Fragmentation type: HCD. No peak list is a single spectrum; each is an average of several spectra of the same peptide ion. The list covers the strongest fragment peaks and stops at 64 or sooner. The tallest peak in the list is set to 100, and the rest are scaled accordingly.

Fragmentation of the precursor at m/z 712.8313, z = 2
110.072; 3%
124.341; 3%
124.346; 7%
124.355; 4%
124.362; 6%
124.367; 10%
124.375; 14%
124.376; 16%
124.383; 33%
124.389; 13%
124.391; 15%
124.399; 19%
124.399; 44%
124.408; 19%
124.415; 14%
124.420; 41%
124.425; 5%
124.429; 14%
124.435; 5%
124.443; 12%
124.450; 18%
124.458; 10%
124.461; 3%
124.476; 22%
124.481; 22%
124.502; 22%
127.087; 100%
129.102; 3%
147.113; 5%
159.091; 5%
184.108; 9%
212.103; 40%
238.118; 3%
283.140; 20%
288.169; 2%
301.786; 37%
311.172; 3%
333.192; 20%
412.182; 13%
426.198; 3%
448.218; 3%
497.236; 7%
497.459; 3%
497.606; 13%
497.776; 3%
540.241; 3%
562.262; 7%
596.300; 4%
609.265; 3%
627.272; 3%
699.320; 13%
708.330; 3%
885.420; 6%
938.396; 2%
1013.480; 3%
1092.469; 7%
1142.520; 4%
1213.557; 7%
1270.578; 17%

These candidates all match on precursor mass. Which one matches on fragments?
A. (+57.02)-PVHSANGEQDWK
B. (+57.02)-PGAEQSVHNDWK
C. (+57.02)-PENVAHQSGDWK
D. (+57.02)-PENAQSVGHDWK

B, sequence (+57.02)-PGAEQSVHNDWK. Series b and y, matched ions: 5 for A, 16 for B, 6 for C and 5 for D.

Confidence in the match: very high
Fragment assignments: 147.113 = y1 | 333.192 = y2 | 448.218 = y3 | 562.262 = y4 | 699.320 = y5 | 885.420 = y7 | 1013.480 = y8 | 1142.520 = y9 | 1213.557 = y10 | 1270.578 = y11 | 212.103 = b2 | 283.140 = b3 | 412.182 = b4 | 540.241 = b5 | 627.272 = b6 | 1092.469 = b10 | 129.102 = y1-H2O | 609.265 = b6-H2O | 708.330 = b7-H2O | 127.087 = a1 | 184.108 = a2 | 110.072 = immonium H | 159.091 = immonium W